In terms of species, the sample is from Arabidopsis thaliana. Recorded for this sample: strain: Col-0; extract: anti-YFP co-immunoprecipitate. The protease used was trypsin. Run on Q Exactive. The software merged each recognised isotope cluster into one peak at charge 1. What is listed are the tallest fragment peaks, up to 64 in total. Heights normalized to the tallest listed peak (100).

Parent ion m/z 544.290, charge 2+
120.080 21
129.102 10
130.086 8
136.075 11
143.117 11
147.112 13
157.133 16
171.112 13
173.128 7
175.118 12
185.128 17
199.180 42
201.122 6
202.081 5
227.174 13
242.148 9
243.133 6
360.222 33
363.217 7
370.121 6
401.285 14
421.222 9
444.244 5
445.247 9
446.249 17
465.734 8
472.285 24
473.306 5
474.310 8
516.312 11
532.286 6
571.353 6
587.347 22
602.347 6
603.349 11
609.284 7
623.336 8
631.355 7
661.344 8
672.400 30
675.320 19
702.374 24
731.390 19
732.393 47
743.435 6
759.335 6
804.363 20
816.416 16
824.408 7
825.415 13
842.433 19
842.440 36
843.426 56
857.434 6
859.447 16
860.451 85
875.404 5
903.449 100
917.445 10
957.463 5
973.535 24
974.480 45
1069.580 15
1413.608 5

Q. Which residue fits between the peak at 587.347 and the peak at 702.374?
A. The spacing comes out at 115.027. That corresponds to aspartate (D), residue mass 115.027.

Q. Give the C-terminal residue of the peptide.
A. R, that is, arginine.

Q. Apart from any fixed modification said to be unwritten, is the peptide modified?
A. No.

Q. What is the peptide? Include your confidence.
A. IASNDADLLR
Confidence in the match: 99%
Close rivals: none found

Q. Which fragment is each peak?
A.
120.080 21 ?
129.102 10 ?
130.086 8 ?
136.075 11 ?
143.117 11 ?
147.112 13 ?
157.133 16 a2
171.112 13 ?
173.128 7 ?
175.118 12 y1
185.128 17 b2
199.180 42 ?
201.122 6 ?
202.081 5 ?
227.174 13 ?
242.148 9 ?
243.133 6 ?
360.222 33 ?
363.217 7 ?
370.121 6 ?
401.285 14 y3
421.222 9 ?
444.244 5 ?
445.247 9 ?
446.249 17 ?
465.734 8 ?
472.285 24 ?
473.306 5 ?
474.310 8 ?
516.312 11 y4
532.286 6 ?
571.353 6 ?
587.347 22 y5
602.347 6 ?
603.349 11 ?
609.284 7 ?
623.336 8 ?
631.355 7 ?
661.344 8 ?
672.400 30 ?
675.320 19 ?
702.374 24 y6
731.390 19 ?
732.393 47 ?
743.435 6 ?
759.335 6 ?
804.363 20 ?
816.416 16 y7
824.408 7 ?
825.415 13 ?
842.433 19 ?
842.440 36 ?
843.426 56 ?
857.434 6 ?
859.447 16 ?
860.451 85 ?
875.404 5 ?
903.449 100 y8
917.445 10 ?
957.463 5 y9-NH3
973.535 24 ?
974.480 45 y9
1069.580 15 ?
1413.608 5 ?

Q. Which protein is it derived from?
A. Probable starch synthase 4, chloroplastic/amyloplastic (SS4, Q0WVX5), residues 492 to 501; it is shared, with other genes numbering 2.

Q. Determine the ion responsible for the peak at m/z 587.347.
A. You are looking at y5 at m/z 587.347, which corresponds to the last 5 residues (ADLLR), charge 1+.